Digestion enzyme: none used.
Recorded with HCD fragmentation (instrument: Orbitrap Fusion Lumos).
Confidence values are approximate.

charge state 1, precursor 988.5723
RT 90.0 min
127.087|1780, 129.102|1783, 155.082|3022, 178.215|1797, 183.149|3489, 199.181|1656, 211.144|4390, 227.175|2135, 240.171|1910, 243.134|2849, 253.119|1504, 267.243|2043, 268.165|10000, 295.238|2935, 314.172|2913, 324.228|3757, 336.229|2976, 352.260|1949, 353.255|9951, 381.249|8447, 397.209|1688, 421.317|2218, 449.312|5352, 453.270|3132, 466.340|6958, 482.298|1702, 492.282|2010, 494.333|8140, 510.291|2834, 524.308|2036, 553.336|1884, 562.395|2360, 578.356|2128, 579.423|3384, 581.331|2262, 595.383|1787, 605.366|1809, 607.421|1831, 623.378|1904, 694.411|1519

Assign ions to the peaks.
{"253.119": "y2", "227.175": "b2", "324.228": "b3", "381.249": "b4", "494.333": "b5", "623.378": "b6", "605.366": "b6-18", "199.181": "a2", "353.255": "a4", "466.340": "a5", "595.383": "a6", "268.165": "internal LPG", "397.209": "internal PGIE", "510.291": "internal PGIEL"}

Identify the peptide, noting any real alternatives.
LLPGIELFS
Est. probability: 85%
Other contenders: IPLGEIISF (5%); LLGPLLEAY (5%)
The evidence is split between these peptides.